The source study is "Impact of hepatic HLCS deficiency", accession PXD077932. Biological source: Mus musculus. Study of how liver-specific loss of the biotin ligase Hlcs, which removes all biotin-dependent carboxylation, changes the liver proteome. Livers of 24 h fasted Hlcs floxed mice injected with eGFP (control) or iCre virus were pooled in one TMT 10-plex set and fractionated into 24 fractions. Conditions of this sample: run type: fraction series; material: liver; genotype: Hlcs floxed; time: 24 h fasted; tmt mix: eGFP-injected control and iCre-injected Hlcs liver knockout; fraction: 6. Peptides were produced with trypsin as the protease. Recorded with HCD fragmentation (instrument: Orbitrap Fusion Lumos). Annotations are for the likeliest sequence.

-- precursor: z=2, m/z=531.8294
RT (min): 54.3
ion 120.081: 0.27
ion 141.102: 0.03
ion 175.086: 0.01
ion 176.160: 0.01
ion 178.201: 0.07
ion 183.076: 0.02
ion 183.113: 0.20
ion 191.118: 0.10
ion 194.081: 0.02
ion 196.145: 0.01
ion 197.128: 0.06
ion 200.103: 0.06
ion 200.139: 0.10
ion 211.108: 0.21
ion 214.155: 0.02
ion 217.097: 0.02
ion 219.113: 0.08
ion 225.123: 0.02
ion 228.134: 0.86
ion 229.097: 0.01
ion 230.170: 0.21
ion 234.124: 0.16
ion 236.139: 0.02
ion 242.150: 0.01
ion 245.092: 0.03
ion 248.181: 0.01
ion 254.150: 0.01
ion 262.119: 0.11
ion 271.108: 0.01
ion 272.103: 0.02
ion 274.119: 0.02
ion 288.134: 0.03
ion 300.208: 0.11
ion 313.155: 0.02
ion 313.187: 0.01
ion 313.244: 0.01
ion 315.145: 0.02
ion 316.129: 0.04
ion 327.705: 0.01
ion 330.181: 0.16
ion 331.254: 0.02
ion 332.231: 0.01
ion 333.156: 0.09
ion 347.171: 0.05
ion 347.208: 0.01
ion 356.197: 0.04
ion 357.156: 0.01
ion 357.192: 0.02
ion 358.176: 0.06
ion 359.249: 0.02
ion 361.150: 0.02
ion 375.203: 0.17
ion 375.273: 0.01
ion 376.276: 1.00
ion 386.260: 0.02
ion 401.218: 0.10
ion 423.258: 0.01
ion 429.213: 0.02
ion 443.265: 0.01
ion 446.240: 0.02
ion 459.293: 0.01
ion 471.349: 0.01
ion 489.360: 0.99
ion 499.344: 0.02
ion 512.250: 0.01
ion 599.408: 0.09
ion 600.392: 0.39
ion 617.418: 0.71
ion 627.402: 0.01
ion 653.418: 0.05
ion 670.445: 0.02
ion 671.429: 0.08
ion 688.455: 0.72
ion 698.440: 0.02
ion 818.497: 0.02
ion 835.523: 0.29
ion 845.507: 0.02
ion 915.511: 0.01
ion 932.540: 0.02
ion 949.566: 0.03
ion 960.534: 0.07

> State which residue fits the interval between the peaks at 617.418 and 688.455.
Observed difference: 71.037. Matching residue: alanine (A). Residue mass: 71.037.

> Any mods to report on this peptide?
Yes, it has a TMT 6/10/11-plex tag on K7.

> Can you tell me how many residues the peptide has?
The peptide is 7 residues long.

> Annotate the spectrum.
376.276 y(1), 489.360 y(2), 228.134 b(2), 688.455 y(4), 617.418 y(3), 600.392 y(3)-NH3, 835.523 y(5), 120.081 imm. F, 211.108 b(2)-NH3, 230.170 cleaved tag, 375.203 b(3), 234.124 internal-NF-CO, 262.119 internal-NF, 200.139 a(2), 191.118 internal-FA-CO, 599.408 y(3)-H2O, 333.156 internal-NFA, 219.113 internal-FA, 671.429 y(4)-NH3, 358.176 b(3)-NH3, 200.103 internal-AQ, 347.171 internal-FAQ, 949.566 y(6), 818.497 y(5)-NH3, 429.213 b(4)-NH3, 214.155 internal-QL-CO, 357.192 b(3)-H2O, 359.249 y(1)-NH3, 446.240 b(4), 670.445 y(4)-H2O, 932.540 y(6)-NH3, 313.187 internal-AQL, 347.208 a(3), 242.150 internal-QL, 471.349 y(2)-H2O

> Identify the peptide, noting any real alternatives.
1. LNFAQLK[TMT6plex] (0.99)

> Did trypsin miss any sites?
No missed sites.

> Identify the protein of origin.
Medium-chain acyl-CoA ligase ACSF2, mitochondrial (Acsf2, Q8VCW8), residues 100 to 106.

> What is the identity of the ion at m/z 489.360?
Assignment for m/z 489.360: y(2), i.e. the last 2 residues (LK), charge 1+.

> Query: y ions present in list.
y1, y2, y3, y4, y5 and y6.